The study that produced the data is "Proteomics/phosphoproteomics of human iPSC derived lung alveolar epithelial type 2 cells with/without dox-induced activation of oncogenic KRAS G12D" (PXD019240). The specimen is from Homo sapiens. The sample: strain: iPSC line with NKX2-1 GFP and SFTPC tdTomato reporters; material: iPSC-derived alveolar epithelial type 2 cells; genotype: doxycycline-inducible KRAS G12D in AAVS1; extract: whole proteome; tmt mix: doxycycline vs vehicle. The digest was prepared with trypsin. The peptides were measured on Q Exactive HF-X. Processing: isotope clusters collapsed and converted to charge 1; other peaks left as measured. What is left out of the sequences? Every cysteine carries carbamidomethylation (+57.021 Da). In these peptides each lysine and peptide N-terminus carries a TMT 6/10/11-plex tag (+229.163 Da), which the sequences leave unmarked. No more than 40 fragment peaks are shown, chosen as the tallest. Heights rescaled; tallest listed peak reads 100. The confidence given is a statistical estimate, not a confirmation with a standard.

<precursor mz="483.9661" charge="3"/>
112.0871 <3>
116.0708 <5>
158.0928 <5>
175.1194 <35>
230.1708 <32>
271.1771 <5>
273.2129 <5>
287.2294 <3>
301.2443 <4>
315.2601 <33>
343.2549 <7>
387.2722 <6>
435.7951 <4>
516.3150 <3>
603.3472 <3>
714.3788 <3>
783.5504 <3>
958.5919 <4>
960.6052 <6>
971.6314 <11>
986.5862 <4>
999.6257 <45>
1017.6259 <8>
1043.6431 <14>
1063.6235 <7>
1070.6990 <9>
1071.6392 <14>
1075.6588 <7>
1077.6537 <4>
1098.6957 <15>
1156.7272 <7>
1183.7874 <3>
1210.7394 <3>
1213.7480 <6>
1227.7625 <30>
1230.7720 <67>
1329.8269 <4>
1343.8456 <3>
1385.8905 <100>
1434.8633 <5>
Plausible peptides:
1. IM[Oxidation]KSEVLR	secure, 99%
Mods: oxidation on M2
Backbone bonds with an ion: 6 of 7
Protein: 26S proteasome regulatory subunit 6A (PSMC3, P17980)
Location: 54-61
Organism: Homo sapiens
Stretches of unproven order: V6-L7
Fragment annotation: imm. R-17 = 112.09, y1-17 = 158.09, y1 = 175.12, intact tag = 230.17, y2-17 = 271.18, a1 = 315.26, b1 = 343.25, y3 = 387.27, y4 = 516.32, y5 = 603.35, b3-64 = 783.55, y6 = 960.61, b5-64 = 999.63, y7-64 = 1043.64, b5 = 1063.62, b6-64 = 1098.70